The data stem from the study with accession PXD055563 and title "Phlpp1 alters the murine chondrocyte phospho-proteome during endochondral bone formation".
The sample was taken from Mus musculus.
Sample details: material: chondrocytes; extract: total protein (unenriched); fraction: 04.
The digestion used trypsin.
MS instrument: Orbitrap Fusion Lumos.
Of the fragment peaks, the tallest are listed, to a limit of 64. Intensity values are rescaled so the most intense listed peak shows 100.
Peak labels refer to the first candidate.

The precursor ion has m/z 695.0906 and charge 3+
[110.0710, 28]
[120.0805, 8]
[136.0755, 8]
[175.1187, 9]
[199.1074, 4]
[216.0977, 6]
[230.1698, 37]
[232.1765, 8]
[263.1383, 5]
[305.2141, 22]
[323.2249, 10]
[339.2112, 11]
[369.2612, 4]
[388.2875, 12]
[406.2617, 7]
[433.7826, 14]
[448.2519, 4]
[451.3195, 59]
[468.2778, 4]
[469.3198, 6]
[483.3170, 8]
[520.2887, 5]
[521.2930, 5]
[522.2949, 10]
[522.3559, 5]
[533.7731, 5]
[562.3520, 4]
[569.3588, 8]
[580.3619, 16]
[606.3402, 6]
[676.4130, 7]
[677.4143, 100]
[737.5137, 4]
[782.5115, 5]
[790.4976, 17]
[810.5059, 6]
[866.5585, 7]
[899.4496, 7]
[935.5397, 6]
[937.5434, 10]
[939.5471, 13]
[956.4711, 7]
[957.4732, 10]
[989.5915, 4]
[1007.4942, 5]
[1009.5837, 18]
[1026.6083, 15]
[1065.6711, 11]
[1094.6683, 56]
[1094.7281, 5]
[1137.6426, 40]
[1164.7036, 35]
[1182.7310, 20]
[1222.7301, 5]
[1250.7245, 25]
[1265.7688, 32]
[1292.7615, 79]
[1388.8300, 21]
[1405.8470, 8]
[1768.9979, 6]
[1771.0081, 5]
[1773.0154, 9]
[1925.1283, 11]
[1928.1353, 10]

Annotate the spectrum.
y1 +K[TMTpro] = 451.3195, y2 +E = 580.3619, y3 +P = 677.4143, y3^2 = 339.2112, y4 +L = 790.4976, y6 +AQ = 989.5915, b1 +[TMTpro]-K[TMTpro] = 737.5137, b1^2 = 369.2612, b2 +E = 866.5585, b2^2 = 433.7826, b3^2 +V = 483.3170, b4 +E = 1094.6683, y2-18 = 562.3520, b7-18 = 1388.8300, intact tag = 305.2141

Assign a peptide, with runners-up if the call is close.
[TMTpro]-K[TMTpro]EVEAQLPEK[TMTpro], 99%

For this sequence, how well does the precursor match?
The expected m/z is 695.0908, making the error -0.3 ppm.

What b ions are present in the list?
b1, b2, b3 and b4.

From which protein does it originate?
SWI/SNF-related matrix-associated actin-dependent regulator of chromatin subfamily A member 4 (Smarca4, Q3TKT4), residues 982 to 991.